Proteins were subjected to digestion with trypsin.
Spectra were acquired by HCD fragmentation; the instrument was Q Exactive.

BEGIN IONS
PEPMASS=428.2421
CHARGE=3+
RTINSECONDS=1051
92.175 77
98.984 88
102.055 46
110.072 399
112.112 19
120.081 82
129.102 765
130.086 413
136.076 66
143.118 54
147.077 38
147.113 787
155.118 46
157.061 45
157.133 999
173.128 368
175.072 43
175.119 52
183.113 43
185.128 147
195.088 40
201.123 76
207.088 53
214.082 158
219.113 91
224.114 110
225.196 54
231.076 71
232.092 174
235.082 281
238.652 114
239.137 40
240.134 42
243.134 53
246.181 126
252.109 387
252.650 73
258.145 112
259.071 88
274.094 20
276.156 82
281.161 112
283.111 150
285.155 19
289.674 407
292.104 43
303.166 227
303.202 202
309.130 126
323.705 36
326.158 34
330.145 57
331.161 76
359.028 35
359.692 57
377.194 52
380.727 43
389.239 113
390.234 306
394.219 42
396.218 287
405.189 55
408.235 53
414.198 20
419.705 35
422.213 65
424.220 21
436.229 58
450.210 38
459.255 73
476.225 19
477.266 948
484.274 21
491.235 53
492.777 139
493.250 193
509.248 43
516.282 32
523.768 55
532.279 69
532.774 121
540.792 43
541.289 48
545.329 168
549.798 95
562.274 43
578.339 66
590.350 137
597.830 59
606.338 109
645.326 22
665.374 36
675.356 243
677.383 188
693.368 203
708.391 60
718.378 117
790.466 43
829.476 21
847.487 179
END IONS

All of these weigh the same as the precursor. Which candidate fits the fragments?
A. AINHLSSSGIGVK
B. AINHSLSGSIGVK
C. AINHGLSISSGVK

Which one? C, AINHGLSISSGVK.

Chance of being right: 0.99
Annotated peaks:
110.07  immonium H
129.10  y1-H2O
130.09  y1-NH3
147.08  SS-CO internal
147.11  y1
157.06  SS-H2O internal
157.13  a2
173.13  LS-CO internal
175.07  SS internal
183.11  LS-H2O internal
185.13  b2
195.09  HG internal
201.12  LS internal
214.08  SSG-H2O internal
224.11  NH-CO internal
232.09  SSG internal
239.14  y5^2
240.13  GLS-H2O internal
246.18  y2
252.11  NH internal
258.15  GLS internal
281.16  b3-H2O
303.20  y3
309.13  NHG internal
331.16  SSGV internal
390.23  y4
408.24  a4
422.21  INHG internal
436.23  b4
459.26  y5-H2O
476.23  b5-NH3
477.27  y5
492.78  y10^2
493.25  b5
540.79  y11-H2O^2
541.29  y11-NH3^2
549.80  y11^2
578.34  a6
590.35  y6
597.83  y12-NH3^2
606.34  b6
665.37  a7
675.36  b7-H2O
677.38  y7
693.37  b7
790.47  y8
829.48  y9-H2O
847.49  y9